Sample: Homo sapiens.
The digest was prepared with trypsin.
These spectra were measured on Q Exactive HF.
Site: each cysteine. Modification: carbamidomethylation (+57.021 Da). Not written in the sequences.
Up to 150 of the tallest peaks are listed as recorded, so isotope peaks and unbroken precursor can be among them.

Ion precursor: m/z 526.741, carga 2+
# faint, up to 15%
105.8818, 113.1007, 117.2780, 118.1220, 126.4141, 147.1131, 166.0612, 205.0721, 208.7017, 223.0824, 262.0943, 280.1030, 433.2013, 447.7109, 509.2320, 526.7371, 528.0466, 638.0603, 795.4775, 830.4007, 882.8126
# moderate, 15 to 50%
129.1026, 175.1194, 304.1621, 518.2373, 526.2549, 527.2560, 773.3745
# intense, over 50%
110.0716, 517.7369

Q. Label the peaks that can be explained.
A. y1 +R 175.1194, y2 +E 304.1621, y3 +E 433.2013, y6 +PKD 773.3745, y7 +G 830.4007, b1 +(fo)-H 166.0612, b2 +G 223.0824, b3 +G 280.1030, b2-H2O 205.0721, b3-H2O 262.0943, p-H2O(2+) 517.7369, immonium H 110.0716, p-H2O(2+) M+1 518.2373

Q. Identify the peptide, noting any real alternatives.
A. (fo)-HGGPKDEER - 90%

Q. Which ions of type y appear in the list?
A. y1, y2, y3, y6 and y7.

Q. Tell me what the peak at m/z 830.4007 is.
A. mz=830.4007; ion=y7; description=the last 7 residues (GPKDEER), charge 1+